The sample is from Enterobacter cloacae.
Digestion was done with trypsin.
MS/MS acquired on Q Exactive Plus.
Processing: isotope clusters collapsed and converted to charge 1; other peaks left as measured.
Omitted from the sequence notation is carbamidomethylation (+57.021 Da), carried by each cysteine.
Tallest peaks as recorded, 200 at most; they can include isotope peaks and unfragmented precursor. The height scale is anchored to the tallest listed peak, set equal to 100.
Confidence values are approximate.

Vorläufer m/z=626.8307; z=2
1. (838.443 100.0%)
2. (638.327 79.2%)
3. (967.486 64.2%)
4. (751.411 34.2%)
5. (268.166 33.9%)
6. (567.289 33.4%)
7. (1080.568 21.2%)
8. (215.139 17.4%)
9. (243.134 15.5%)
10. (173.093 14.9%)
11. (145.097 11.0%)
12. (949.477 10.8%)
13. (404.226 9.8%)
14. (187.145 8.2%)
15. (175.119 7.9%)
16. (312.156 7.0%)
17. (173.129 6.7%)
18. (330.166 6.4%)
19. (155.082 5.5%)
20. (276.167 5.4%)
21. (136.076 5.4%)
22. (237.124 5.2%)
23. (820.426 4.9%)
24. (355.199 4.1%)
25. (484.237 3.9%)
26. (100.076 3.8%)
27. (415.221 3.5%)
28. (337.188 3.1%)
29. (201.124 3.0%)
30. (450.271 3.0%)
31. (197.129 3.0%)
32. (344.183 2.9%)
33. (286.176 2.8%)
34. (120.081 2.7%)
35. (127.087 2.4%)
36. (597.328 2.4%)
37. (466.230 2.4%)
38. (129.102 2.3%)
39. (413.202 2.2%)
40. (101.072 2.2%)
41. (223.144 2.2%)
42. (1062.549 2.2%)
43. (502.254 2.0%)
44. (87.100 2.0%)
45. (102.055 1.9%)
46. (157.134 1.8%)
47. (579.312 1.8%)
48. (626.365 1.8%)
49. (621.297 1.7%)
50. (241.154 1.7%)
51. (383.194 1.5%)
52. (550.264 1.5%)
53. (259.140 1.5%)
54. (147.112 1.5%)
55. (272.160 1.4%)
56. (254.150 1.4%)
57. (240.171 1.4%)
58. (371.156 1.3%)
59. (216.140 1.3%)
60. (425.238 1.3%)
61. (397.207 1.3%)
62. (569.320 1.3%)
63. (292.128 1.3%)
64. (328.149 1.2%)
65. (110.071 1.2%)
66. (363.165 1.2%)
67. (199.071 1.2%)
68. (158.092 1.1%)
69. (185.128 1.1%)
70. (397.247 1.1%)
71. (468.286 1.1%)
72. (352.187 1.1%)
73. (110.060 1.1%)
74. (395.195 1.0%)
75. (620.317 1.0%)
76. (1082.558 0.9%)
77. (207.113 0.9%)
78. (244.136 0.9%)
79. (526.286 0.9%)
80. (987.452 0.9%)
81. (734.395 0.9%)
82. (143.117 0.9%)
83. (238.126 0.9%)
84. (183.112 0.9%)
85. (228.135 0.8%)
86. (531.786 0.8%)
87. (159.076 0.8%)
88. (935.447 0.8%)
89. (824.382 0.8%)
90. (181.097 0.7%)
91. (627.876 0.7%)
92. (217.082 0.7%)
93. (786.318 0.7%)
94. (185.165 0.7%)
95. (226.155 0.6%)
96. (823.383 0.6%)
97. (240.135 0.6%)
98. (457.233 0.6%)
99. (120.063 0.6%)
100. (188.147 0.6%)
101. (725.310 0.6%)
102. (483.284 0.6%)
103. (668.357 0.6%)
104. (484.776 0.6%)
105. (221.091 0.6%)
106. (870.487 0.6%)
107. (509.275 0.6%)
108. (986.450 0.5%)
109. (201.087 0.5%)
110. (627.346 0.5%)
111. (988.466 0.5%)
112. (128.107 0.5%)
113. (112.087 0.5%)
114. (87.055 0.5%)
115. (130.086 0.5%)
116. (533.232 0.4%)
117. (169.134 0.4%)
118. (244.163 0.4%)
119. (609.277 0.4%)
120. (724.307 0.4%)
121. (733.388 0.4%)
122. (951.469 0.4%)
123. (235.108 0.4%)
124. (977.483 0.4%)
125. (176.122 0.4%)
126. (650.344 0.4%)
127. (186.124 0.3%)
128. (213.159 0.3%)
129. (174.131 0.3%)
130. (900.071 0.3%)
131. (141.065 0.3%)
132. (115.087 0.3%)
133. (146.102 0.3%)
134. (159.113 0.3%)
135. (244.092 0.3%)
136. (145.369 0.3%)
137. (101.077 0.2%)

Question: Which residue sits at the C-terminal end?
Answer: Arginine (R).

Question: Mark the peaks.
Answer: 175.119 (y1+ +R); 276.167 (y2+ +T); 404.226 (y3+ +Q); 567.289 (y4+ +Y); 638.327 (y5+ +A); 751.411 (y6+ +I); 838.443 (y7+ +S); 967.486 (y8+ +E); 1080.568 (y9+ +L); 173.093 (b2+ +AT); 286.176 (b3+ +L); 415.221 (b4+ +E); 502.254 (b5+ +S); 158.092 (y1-NH3+); 259.140 (y2-NH3+); 550.264 (y4-NH3+); 620.317 (y5-H2O+); 621.297 (y5-NH3+); 820.426 (y7-H2O+); 949.477 (y8-H2O+); 531.786 (y9-H2O++); 155.082 (b2-H2O+); 268.166 (b3-H2O+); 397.207 (b4-H2O+); 597.328 (b6-H2O+); 668.357 (b7-H2O+); 145.097 (a2+); 157.134 (internal IA-CO); 173.129 (internal SI-CO); 183.112 (internal SI-H2O); 185.128 (internal IA); 187.145 (internal TL-CO); 197.129 (internal TL-H2O); 199.071 (internal ES-H2O); 201.124 (internal SI); 207.113 (internal AY-CO); 215.139 (internal TL); 217.082 (internal ES); 235.108 (internal AY); 243.134 (internal LE); 254.150 (internal SIA-H2O); 272.160 (internal SIA); 292.128 (internal YQ); 312.156 (internal LES-H2O); 330.166 (internal LES); 344.183 (internal TLE); 363.165 (internal AYQ); 101.072 (imm Q); 102.055 (imm E); 112.087 (imm R-NH3); 136.076 (imm Y); 146.102 (a2+ iso1); 174.131 (internal SI-CO iso1); 176.122 (y1+ iso1); 188.147 (internal TL-CO iso1); 216.140 (internal TL iso1); 244.136 (internal LE iso1)

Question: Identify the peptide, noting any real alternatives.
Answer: {"ATLESIAYQTR": "99%"}

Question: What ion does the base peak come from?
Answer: m/z 838.443 is identified as y7+, representing the last 7 residues (SIAYQTR), charge 1+.

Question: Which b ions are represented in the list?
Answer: b2, b3, b4 and b5.

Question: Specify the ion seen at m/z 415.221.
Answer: The ion b4+ gives the peak at m/z 415.221; it corresponds to the first 4 residues (ATLE), charge 1+.

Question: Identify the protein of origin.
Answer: Glycerol kinase (glpK, A0ABD0BJI0), residues 380 to 390.